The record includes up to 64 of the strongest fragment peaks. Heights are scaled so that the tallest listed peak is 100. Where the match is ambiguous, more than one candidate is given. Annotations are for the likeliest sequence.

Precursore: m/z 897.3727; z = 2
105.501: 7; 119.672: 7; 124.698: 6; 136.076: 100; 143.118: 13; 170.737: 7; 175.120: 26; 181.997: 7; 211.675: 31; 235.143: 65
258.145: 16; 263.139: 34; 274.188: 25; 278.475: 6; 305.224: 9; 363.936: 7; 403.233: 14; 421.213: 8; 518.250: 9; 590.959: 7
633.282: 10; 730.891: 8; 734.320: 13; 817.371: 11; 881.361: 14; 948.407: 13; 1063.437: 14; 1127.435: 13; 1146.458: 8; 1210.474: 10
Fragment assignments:
y1: 175.120
y2: 274.188
y3: 403.233
y4: 518.250
y5: 633.282
y6: 734.320
y7: 881.361
y9: 1127.435
b2: 263.139
y7-CH4SO: 817.371
y8-CH4SO: 948.407
y9-CH4SO: 1063.437
y10-CH4SO: 1210.474
a2: 235.143
int SGL: 258.145
imm. Y: 136.076
Likeliest peptide: VYSGLM(ox)DMM(ox)TDDEVR 0.80; VYSGLM(ox)DM(ox)MTDDEVR 0.15
Observed mass: 1792.731 Da

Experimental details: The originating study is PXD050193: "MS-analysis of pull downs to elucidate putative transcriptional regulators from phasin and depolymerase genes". The sample originates from Cupriavidus necator H16. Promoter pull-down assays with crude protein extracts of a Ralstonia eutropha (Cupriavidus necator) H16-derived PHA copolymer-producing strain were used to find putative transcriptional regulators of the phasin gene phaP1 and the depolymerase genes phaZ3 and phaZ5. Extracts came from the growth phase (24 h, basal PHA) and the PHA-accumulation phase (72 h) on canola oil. Recorded for this sample: strain: Re2058/pCB113 (derived from H16); material: promoter pull-down eluate from crude protein extract; medium: mineral salts medium with canola oil and urea; treatment: promoter DNA pull-down. Enzyme used for proteolysis: trypsin. Spectra from Q Exactive HF. Note that fragments of known charge are reported as if singly charged.